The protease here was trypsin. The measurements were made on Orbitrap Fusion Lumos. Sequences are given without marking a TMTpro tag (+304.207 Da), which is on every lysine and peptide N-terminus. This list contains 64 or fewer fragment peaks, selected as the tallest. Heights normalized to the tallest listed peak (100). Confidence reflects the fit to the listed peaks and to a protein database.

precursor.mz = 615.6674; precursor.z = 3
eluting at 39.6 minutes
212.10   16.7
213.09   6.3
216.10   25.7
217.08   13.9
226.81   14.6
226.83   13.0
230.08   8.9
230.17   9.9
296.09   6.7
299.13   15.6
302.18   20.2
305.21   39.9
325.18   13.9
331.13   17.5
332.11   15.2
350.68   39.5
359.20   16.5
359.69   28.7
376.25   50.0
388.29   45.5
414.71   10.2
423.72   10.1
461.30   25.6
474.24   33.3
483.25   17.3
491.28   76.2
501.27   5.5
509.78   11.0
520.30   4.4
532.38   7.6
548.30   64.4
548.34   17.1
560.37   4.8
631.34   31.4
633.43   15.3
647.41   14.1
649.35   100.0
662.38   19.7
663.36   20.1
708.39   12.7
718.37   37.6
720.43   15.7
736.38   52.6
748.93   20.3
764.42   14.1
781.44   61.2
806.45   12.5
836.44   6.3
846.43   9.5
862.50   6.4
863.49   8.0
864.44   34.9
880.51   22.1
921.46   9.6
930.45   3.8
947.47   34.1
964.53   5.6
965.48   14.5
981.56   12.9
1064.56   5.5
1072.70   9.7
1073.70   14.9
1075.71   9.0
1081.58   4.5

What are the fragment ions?
b_4	649.35
b_2	491.28
b_3	548.30
y_4	781.44
b_5	736.38
b_1	376.25
cleaved tag	305.21
b_5-H2O	718.37
b_6	864.44
b_7-H2O	947.47
b_4-H2O	631.34
y_2-H2O	216.10
y_5	880.51
b_9++	748.93
internal-KDN	662.38
y_3-H2O	331.13
internal-KD	548.34
internal-TVK	633.43
y_3-NH3	332.11
b_7	965.48
internal-VKD	647.41
y_4-NH3	764.42
y_2-NH3	217.08
y_6	981.56
a_5	708.39
b_10++	806.45
b_6-H2O	846.43
internal-DN	230.08
y_5-NH3	863.49
internal-VK	532.38
y_5-H2O	862.50
a_6	836.44
y_6-NH3	964.53
b_8	1064.56
a_3	520.30

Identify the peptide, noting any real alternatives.
1. AN(deam)GTSQTVKDNT [99%]

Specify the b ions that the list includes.
b1, b2, b3, b4, b5, b6, b7, b8, b9 and b10.